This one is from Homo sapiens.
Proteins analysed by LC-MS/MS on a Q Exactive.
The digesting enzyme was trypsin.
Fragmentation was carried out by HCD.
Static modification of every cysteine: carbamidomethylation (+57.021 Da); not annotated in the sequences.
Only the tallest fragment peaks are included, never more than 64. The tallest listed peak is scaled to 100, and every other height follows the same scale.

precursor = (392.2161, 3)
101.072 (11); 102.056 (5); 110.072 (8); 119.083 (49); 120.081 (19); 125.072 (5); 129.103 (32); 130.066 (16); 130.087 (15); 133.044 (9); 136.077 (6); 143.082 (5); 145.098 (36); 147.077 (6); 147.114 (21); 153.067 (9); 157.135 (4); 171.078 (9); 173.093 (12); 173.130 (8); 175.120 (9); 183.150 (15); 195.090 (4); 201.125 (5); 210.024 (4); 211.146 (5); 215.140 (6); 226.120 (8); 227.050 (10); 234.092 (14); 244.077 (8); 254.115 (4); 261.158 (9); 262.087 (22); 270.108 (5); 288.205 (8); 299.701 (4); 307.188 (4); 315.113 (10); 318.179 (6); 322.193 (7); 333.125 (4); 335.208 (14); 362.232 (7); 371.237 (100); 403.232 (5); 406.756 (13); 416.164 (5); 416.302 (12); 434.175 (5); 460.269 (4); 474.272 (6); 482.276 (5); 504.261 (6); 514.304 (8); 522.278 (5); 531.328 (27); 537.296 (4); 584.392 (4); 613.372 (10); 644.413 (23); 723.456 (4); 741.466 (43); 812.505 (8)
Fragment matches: 129.103: y1-H2O; 130.087: y1-NH3; 133.044: imm(C(cam)); 145.098: internal TA-CO; 147.114: y1; 173.093: internal TA; 183.150: internal PL-CO; 211.146: internal PL; 234.092: a2; 244.077: b2-H2O; 262.087: b2; 315.113: internal CTA-H2O; 333.125: internal CTA; 362.232: y6-H2O++; 371.237: y6++; 406.756: y7++; 416.164: b4-H2O; 416.302: y3; 434.175: b4; 482.276: internal PLDR; 514.304: y4-NH3; 531.328: y4; 537.296: y9++; 644.413: y5; 723.456: y6-H2O; 741.466: y6; 812.505: y7
Leading candidate: TCTAPLDRLK
Confidence in the match: 0.99
Matched intensity: 60%
Bond coverage: 8 of 9
Protein match: Mitochondrial adenyl nucleotide antiporter SLC25A25 (SLC25A25, Q6KCM7)
Protein positions: 202-211
Taxon: Homo sapiens
Order not shown by the fragments: R8-L9